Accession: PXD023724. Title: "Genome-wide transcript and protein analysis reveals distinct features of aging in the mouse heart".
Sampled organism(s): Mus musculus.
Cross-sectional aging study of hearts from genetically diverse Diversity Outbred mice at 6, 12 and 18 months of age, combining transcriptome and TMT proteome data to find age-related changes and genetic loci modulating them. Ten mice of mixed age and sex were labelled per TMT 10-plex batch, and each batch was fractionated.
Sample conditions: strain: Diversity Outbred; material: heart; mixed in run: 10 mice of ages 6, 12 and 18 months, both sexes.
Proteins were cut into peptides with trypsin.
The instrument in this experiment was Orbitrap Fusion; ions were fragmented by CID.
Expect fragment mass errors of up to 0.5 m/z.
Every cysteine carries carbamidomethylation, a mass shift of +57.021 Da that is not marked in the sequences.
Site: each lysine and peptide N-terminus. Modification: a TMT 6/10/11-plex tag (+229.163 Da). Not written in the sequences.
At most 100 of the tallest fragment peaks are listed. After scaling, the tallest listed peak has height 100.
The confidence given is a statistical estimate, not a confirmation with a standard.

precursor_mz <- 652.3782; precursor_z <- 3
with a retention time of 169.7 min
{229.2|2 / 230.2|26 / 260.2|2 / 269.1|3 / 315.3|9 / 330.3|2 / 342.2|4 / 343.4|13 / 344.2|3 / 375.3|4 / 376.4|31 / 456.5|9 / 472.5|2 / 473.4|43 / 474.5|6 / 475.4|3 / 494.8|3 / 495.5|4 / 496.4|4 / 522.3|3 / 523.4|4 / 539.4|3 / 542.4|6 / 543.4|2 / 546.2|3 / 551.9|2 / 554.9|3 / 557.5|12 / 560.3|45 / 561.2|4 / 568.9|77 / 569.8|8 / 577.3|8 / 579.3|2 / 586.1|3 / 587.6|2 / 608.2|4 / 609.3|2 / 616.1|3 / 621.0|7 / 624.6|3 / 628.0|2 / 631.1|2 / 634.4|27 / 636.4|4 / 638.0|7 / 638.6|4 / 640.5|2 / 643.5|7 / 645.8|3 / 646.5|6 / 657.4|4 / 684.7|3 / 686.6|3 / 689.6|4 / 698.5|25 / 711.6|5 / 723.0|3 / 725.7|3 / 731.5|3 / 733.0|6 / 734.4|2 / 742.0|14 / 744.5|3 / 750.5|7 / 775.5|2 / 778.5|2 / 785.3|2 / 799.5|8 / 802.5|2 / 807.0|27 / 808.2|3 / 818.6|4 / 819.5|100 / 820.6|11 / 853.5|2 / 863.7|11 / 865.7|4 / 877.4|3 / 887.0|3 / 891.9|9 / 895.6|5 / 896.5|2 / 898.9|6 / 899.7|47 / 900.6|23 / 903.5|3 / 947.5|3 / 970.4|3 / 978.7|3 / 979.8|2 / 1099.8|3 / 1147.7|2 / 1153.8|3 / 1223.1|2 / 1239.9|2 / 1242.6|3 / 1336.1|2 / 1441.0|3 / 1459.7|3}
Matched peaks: none
Top candidate: unassigned